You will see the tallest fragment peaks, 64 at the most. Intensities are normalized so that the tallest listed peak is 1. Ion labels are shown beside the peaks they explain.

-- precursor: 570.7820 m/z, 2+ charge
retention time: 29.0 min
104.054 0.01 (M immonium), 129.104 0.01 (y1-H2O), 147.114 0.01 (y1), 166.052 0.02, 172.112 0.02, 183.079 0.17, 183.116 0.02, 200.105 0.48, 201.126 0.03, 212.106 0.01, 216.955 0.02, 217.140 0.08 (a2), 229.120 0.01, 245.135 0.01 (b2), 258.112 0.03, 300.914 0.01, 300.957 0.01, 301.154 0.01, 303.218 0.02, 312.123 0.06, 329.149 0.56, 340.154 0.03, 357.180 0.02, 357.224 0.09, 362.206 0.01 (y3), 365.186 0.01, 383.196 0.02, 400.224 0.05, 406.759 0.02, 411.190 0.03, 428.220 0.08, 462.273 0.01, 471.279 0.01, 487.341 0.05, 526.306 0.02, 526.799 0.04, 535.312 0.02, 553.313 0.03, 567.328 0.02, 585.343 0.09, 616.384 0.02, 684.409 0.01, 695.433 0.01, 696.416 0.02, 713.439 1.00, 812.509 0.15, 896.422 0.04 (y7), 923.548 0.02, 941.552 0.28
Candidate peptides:
#1 MIEQNYTNK	fairly high
Modified residues: none; Chemical formula: C48H77N13O17S; Monoisotopic mass: 1139.5281 Da; Intensity explained: 5%; Backbone bonds with an ion: 3 of 8; Observed mass: 1139.549 Da; Order taken from the database: M1-I2, E3-Y6, T7-N8

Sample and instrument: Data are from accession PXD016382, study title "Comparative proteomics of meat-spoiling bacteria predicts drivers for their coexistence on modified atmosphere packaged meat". The sample: material: bacterial cells; medium: meat simulation medium; time: exponential growth phase. The protease used was trypsin. Instrument used: Q Exactive HF-X. Fragmentation used: HCD.